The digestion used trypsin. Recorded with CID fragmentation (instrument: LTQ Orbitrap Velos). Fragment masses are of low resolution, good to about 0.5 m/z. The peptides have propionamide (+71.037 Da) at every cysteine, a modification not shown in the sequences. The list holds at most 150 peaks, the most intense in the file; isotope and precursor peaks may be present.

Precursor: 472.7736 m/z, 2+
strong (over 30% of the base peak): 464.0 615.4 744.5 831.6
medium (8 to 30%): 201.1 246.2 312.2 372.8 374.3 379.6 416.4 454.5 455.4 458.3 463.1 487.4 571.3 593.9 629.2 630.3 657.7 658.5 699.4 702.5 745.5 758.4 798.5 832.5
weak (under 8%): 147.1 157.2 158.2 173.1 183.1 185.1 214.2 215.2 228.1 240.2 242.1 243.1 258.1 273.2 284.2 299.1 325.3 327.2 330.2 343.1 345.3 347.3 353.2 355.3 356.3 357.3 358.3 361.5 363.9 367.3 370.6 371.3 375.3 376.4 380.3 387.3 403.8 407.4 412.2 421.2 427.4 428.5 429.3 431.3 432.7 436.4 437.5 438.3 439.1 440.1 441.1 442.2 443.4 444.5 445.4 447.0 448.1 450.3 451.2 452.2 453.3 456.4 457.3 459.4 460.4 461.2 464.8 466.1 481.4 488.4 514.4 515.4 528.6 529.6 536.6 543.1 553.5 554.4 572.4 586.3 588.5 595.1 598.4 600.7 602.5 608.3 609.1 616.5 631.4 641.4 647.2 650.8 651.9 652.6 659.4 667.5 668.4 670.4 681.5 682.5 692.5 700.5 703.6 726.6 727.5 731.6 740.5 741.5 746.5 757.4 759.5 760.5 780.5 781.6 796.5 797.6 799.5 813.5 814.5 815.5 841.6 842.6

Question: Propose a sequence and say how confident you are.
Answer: LSEQLQVK (0.99)

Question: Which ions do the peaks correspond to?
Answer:
  147.1 y1
  246.2 y2
  374.3 y3
  487.4 y4
  615.4 y5
  744.5 y6
  372.8 y6^2+
  831.6 y7
  416.4 y7^2+
  201.1 b2
  458.3 b4
  571.3 b5
  699.4 b6
  798.5 b7
  356.3 y3-H2O
  357.3 y3-NH3
  183.1 b2-H2O
  312.2 b3-H2O
  464.0 precursor-H2O^2+
  358.3 y3-NH3 iso1
  375.3 y3 iso1
  459.4 b4 iso1
  488.4 y4 iso1
  572.4 b5 iso1
  616.5 y5 iso1
  700.5 b6 iso1
  745.5 y6 iso1
  799.5 b7 iso1
  832.5 y7 iso1